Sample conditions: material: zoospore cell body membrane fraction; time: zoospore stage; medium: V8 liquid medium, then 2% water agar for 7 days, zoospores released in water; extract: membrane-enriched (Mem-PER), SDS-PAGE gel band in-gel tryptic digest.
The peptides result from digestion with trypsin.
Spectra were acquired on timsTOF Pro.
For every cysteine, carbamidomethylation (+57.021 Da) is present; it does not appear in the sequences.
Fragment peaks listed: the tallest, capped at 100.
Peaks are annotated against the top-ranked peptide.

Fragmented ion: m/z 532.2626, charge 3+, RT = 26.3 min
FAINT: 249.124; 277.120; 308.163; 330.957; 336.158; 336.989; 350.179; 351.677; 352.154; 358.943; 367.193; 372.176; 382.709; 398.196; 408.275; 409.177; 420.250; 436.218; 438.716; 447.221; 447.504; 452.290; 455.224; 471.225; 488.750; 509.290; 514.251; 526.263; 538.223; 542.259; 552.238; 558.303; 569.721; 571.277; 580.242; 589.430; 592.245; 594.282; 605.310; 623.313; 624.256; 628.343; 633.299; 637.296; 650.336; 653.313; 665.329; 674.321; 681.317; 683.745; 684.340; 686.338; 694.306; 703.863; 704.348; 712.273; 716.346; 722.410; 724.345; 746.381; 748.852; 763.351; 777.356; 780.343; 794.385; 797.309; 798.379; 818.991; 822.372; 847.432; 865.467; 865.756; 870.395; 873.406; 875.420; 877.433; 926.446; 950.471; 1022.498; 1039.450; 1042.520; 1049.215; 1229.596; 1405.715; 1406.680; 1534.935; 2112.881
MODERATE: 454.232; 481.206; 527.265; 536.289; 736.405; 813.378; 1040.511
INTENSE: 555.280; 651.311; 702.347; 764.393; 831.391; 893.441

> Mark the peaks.
367.193 [y3+] | 454.232 [y4+] | 555.280 [y5+] | 702.347 [y6+] | 351.677 [y6++] | 831.391 [y7+] | 536.289 [b5+] | 651.311 [b6+] | 764.393 [b7+] | 893.441 [b8+] | 447.221 [b8++] | 1040.511 [b9+] | 571.277 [b10++] | 436.218 [y4-H2O+] | 684.340 [y6-H2O+] | 813.378 [y7-H2O+] | 926.446 [y8-H2O+] | 1406.680 [y12-H2O+] | 633.299 [b6-H2O+] | 746.381 [b7-H2O+] | 875.420 [b8-H2O+] | 1022.498 [b9-H2O+] | 623.313 [a6+] | 736.405 [a7+] | 526.263 [p-H2O+++] | 249.124 [int FT] | 277.120 [int EF] | 336.158 [int FTS] | 352.154 [int TSY] | 481.206 [int HIDD]

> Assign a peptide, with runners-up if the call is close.
VAHIDDLEFTSYGK
Reliability: very high
Other candidates: none close